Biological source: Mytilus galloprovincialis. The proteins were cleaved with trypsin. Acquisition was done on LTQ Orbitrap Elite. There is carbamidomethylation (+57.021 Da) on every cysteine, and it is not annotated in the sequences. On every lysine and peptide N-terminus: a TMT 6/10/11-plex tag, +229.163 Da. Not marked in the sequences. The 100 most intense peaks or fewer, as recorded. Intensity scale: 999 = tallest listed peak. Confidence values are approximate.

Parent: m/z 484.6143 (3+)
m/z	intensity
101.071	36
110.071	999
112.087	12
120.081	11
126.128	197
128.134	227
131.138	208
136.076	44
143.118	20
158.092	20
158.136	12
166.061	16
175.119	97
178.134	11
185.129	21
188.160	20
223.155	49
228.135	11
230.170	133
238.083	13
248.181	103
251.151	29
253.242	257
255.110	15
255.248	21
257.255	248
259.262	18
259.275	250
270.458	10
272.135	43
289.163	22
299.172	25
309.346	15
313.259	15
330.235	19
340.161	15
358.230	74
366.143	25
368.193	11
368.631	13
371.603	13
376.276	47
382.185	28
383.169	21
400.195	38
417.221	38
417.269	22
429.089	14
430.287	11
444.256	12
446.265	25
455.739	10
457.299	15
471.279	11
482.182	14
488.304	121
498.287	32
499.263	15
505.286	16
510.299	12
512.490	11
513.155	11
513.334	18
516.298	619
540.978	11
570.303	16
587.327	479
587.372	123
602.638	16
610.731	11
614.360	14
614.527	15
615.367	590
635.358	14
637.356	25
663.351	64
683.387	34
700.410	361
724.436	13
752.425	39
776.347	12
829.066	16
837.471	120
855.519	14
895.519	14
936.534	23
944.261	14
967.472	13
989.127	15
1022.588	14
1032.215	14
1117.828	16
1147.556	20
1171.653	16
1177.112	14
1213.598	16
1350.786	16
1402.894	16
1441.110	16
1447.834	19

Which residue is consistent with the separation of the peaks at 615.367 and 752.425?
Between the peaks lies a gap of 137.058, matching histidine (H), for which the residue mass is 137.059.

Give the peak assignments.
| m/z | ion |
|---|---|
| 175.119 | y1 |
| 289.163 | y2 |
| 417.221 | y3 |
| 587.327 | y5 |
| 700.410 | y6 |
| 837.471 | y7 |
| 358.230 | b1 |
| 516.298 | b3 |
| 615.367 | b4 |
| 752.425 | b5 |
| 158.092 | y1-NH3 |
| 272.135 | y2-NH3 |
| 400.195 | y3-NH3 |
| 570.303 | y5-NH3 |
| 683.387 | y6-NH3 |
| 498.287 | b3-H2O |
| 330.235 | a1 |
| 417.269 | a2 |
| 488.304 | a3 |
| 587.372 | a4 |
| 724.436 | a5 |
| 185.129 | int LA |
| 223.155 | int HL-CO |
| 228.135 | int VQ |
| 251.151 | int HL |
| 299.172 | int AVQ |
| 101.071 | immonium Q |
| 110.071 | immonium H |
| 112.087 | immonium R-NH3 |
| 230.170 | intact tag |
| 126.128 | reporter ion |
| 128.134 | reporter ion |
| 131.138 | reporter ion |

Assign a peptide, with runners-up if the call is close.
{"QSAVHLAVQNR": 0.99}

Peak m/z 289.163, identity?
m/z 289.163 corresponds to y2, i.e. the last 2 residues (NR), charge 1+.